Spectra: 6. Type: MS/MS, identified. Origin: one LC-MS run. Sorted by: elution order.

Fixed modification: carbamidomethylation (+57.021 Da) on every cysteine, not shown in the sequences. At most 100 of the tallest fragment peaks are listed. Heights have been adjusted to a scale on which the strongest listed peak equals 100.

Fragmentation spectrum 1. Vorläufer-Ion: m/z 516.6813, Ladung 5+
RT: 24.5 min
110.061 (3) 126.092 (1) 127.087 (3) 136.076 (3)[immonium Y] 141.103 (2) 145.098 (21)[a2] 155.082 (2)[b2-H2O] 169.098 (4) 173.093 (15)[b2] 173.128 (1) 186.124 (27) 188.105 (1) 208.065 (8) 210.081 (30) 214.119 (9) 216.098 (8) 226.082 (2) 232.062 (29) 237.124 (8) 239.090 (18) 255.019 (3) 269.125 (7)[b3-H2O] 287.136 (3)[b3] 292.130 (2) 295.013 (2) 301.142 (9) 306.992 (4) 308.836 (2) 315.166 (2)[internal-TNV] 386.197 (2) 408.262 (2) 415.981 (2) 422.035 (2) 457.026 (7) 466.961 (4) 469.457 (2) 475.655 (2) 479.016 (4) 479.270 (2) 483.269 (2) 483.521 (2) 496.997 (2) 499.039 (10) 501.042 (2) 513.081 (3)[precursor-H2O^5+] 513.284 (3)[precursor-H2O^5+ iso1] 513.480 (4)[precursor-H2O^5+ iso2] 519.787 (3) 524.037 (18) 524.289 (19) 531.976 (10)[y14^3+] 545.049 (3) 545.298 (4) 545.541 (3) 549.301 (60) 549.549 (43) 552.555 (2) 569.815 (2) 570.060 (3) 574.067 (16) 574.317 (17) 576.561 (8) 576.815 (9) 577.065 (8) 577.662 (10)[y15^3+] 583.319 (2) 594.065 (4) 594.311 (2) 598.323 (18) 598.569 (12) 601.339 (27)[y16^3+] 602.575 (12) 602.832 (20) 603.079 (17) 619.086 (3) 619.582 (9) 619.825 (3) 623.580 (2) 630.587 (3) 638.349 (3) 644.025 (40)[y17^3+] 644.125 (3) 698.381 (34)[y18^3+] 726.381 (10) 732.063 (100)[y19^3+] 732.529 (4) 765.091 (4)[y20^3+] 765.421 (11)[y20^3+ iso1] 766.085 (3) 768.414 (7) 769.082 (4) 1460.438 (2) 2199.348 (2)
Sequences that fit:
* ATNVTYQAHHVSRNKRGQVVGTR (prob. 0.90)
Molecular formula: C108H179N41O33; Monoisotopic mass: 2578.3589 Da; Share of listed intensity explained: 34%; Bonds covered: 8 of 22

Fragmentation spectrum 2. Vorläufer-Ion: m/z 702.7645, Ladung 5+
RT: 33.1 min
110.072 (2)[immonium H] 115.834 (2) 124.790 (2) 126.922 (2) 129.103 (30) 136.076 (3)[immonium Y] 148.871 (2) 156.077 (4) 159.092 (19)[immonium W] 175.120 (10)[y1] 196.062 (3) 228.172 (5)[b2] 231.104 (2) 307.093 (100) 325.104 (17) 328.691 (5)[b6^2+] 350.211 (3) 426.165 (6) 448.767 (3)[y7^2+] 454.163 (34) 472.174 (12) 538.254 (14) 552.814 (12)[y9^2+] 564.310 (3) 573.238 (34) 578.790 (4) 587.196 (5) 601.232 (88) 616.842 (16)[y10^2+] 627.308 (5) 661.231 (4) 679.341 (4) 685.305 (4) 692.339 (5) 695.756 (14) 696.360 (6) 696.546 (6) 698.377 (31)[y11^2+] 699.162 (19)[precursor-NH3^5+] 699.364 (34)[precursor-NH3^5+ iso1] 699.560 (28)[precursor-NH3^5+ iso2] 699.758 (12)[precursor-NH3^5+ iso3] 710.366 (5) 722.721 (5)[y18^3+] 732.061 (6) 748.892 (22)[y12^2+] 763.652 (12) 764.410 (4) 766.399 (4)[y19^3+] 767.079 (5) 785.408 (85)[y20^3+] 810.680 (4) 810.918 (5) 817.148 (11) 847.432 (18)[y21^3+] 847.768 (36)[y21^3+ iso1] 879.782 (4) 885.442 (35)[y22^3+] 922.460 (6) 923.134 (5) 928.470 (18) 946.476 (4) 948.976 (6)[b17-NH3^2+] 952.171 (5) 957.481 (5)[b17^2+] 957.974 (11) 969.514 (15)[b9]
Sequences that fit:
* VKLSNNAQNWGMQRATNVTYQAHHVSRNKR isolated at M+1 (prob. 0.85)
* other (prob. 0.15)
Molecular formula: C148H238N54O44S; Monoisotopic mass: 3507.7767 Da; Share of listed intensity explained: 45%; Bonds covered: 14 of 29

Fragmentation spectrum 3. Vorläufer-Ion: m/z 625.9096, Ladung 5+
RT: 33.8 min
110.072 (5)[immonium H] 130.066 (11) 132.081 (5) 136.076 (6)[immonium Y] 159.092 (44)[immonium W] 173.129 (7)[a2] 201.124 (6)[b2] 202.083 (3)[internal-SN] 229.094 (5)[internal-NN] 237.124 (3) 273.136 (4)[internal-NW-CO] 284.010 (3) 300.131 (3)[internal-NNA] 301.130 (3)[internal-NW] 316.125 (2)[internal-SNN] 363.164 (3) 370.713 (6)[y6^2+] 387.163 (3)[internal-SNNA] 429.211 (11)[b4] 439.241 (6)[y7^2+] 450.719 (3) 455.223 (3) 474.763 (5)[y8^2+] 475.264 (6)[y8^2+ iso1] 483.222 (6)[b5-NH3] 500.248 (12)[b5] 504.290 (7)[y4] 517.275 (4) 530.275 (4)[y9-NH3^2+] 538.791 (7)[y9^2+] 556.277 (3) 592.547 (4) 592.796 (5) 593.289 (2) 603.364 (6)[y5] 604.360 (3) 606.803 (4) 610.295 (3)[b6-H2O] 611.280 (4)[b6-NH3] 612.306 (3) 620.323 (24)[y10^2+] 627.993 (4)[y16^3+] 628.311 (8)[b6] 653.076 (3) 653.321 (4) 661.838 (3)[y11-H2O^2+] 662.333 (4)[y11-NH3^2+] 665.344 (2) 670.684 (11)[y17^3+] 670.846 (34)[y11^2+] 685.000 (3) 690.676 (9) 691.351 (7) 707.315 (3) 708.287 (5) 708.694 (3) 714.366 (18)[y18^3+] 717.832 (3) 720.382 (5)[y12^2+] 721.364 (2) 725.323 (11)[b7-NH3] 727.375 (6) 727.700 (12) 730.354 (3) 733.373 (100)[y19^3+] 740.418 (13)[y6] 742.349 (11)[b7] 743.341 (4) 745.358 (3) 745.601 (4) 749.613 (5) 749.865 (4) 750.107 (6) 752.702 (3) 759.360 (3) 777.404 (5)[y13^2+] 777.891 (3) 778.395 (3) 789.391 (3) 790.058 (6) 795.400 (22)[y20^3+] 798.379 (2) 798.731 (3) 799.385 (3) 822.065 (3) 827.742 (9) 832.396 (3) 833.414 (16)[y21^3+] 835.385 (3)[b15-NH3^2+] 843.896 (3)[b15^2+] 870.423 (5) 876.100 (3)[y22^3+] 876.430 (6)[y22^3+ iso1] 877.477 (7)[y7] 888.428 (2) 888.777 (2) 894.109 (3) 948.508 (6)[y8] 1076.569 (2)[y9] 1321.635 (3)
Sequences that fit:
* LSNNAQNWGMQRATNVTYQAHHVSRNK (prob. 0.99)
Molecular formula: C131H205N47O41S; Monoisotopic mass: 3124.5122 Da; Share of listed intensity explained: 70%; Bonds covered: 19 of 26

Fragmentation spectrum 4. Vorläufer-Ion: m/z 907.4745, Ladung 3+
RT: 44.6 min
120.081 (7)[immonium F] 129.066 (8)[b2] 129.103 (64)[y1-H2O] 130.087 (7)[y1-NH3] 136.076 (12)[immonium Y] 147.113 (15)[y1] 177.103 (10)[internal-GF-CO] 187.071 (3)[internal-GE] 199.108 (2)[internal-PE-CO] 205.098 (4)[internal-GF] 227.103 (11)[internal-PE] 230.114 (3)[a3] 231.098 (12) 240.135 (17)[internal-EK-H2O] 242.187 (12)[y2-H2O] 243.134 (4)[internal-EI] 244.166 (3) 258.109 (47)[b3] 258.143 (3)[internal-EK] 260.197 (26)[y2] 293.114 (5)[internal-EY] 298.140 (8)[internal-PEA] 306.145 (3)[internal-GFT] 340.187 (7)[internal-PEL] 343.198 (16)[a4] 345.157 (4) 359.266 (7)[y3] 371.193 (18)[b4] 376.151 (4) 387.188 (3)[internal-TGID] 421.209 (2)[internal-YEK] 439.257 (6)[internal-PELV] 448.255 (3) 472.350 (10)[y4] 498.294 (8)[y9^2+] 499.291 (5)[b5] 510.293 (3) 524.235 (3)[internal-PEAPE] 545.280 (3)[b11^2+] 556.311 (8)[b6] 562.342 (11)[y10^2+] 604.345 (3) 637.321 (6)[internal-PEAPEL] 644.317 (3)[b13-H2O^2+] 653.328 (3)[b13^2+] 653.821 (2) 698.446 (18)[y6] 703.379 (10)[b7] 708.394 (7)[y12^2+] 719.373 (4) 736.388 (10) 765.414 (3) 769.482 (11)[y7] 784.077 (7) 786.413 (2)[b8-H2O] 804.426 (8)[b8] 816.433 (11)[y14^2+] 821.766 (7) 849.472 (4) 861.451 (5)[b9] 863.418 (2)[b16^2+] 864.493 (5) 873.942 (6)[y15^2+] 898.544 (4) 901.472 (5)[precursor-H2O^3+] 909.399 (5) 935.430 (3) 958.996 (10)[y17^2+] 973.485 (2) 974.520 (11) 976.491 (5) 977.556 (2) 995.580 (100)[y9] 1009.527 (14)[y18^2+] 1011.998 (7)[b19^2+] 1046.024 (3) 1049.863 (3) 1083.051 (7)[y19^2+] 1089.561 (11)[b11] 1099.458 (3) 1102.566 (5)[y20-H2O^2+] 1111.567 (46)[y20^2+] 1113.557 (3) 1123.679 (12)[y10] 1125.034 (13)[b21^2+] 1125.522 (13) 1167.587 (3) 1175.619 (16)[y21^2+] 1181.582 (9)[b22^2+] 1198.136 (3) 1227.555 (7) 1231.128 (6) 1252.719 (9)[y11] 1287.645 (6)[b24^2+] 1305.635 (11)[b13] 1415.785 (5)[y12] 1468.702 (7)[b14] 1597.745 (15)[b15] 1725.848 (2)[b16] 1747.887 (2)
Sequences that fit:
* AGEIKGFTGIDSEYEKPEAPELVLK (prob. 0.99)
Molecular formula: C123H194N28O41; Monoisotopic mass: 2719.3956 Da; Share of listed intensity explained: 83%; Bonds covered: 20 of 24

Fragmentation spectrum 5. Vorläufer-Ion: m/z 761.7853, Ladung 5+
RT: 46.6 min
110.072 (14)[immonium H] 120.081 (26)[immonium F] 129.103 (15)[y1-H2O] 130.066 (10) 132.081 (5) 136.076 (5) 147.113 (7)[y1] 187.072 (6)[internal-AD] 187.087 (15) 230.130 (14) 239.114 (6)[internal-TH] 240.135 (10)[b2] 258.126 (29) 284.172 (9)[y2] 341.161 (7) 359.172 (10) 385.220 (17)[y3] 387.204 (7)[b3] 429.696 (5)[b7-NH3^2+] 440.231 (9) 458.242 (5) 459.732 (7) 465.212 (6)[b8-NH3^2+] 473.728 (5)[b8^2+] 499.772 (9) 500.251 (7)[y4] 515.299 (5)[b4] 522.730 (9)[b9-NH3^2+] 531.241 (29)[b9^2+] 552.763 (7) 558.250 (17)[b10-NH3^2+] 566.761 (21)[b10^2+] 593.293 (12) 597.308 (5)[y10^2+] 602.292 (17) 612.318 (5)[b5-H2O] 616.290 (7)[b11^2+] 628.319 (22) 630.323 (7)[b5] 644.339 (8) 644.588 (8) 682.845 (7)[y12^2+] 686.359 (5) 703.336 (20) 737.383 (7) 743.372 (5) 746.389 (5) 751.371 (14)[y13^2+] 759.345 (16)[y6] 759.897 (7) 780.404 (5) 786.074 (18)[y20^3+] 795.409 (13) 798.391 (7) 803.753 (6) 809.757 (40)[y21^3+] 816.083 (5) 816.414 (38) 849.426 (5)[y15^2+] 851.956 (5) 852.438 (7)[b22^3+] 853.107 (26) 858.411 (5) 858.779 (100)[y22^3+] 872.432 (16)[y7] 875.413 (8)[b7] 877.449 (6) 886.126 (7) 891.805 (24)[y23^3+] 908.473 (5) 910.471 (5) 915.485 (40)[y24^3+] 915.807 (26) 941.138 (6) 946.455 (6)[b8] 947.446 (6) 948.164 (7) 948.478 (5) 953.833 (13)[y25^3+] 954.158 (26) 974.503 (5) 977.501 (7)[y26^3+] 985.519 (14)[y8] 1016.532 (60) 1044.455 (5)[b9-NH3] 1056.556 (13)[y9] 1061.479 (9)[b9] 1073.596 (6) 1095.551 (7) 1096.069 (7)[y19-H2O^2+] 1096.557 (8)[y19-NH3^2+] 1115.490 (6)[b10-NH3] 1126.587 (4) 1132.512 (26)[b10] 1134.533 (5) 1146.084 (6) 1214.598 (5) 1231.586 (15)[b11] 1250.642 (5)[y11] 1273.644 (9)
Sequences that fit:
* [Gln->pyro-Glu]-QKFKDMNADAVFAFQLRNPVHNGHALLMQDTHK (prob. 0.99)
Molecular formula: C169H258N50O47S2; Monoisotopic mass: 3803.8777 Da; Share of listed intensity explained: 55%; Bonds covered: 24 of 32

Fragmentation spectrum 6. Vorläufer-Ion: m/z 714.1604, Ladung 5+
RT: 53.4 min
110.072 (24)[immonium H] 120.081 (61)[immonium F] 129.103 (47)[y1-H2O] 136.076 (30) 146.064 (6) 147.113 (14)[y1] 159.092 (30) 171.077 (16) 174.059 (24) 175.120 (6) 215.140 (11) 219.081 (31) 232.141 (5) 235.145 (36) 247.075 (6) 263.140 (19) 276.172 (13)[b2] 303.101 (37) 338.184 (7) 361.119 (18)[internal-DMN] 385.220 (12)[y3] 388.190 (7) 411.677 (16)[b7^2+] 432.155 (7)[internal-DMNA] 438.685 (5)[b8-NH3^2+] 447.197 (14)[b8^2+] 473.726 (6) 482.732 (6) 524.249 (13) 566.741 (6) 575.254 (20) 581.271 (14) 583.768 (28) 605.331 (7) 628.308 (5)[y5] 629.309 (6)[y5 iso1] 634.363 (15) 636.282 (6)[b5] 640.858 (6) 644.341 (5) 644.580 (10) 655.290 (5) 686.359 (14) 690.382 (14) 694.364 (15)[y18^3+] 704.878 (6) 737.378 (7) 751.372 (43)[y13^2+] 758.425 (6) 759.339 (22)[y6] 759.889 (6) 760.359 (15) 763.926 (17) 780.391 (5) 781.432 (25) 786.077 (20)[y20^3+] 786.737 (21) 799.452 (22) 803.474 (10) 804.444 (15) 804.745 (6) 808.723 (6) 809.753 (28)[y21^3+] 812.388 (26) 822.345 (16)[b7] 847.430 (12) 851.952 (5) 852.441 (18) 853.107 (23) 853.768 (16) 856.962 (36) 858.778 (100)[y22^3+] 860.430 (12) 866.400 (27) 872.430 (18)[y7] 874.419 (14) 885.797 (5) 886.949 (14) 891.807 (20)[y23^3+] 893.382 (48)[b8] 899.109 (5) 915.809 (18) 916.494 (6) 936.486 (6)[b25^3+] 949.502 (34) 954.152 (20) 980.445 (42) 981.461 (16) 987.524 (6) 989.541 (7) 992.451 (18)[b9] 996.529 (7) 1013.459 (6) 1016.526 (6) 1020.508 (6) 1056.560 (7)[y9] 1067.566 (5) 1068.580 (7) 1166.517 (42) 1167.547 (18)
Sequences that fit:
* FKDMNADAVFAFQLRNPVHNGHALLMQDTHK isolated at M+1 (prob. 0.90)
Molecular formula: C158H241N47O44S2; Monoisotopic mass: 3564.7507 Da; Share of listed intensity explained: 36%; Bonds covered: 15 of 30

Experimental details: Taxon: Homo sapiens. Digestion: trypsin. How were the ions fragmented? By HCD.